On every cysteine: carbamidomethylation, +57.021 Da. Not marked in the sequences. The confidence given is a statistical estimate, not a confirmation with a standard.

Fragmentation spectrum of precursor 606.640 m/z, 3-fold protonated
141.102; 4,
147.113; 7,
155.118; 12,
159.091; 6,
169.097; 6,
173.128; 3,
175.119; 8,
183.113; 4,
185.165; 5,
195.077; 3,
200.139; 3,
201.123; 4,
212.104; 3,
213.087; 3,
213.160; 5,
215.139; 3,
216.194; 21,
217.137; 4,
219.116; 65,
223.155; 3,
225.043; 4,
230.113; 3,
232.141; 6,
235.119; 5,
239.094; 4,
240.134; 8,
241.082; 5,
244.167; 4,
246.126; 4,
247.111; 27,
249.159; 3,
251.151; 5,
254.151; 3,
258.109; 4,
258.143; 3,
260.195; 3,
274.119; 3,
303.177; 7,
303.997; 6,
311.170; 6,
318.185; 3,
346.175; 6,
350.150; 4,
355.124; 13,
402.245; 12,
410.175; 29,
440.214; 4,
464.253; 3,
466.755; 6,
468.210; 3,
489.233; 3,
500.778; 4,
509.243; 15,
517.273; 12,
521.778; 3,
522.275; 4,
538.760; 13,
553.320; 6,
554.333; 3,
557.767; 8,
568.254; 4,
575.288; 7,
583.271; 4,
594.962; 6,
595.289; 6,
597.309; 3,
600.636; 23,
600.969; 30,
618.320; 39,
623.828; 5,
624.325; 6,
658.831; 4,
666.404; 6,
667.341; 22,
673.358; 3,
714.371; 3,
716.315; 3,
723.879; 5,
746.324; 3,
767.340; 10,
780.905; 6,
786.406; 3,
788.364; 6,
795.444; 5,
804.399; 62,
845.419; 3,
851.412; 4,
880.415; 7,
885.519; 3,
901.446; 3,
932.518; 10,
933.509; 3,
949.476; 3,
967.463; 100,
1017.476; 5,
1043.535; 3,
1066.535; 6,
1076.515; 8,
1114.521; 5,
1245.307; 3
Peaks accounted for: 600.97 (precursor-NH3^3), 600.64 (precursor-H2O^3), 667.34 (y10^2), 355.12 (b3-NH3), 932.52 (y7), 175.12 (y1), 666.40 (y5), 159.09 (immonium W), 780.91 (y12^2), 466.76 (y7^2), 553.32 (y4), 624.33 (y9^2 13C), 623.83 (y9^2), 795.44 (y6), 723.88 (y11^2), 241.08 (b2-NH3), 568.25 (b9-NH3^2), 522.28 (y8-NH3^2), 258.11 (b2), 658.83 (y10-NH3^2), 1043.54 (y8-NH3), 845.42 (y13^2), 521.78 (y8-H2O^2), 468.21 (b4-NH3), 230.11 (a2)
Peptide candidates: {"QENLSWQHELHQLR": 0.99}
Formula: C79H120N26O24
Bond coverage: 10 of 13
Protein: Golgin B1 (GOLGB1, A0AAA9SMB5)
Position in protein: 2950-2963
Species: Bos taurus
Neutral mass: 1816.898 Da
Further peaks fit a co-eluting peptide: M[+15.9949]VYWTDVAGR, 2+, precursor 607.29. Ions: 232.14 (y2), 247.11 (b2), 303.18 (y3), 402.25 (y4), 410.18 (b3), 517.27 (y5), 618.32 (y6), 804.40 (y7), 967.46 (y8), 1066.54 (y9)

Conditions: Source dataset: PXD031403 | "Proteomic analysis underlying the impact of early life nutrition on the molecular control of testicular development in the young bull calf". The sample was sourced from Bos taurus. Recorded for this sample: material: testes parenchyma. The proteins had been digested by trypsin. These are HCD spectra acquired on Q Exactive.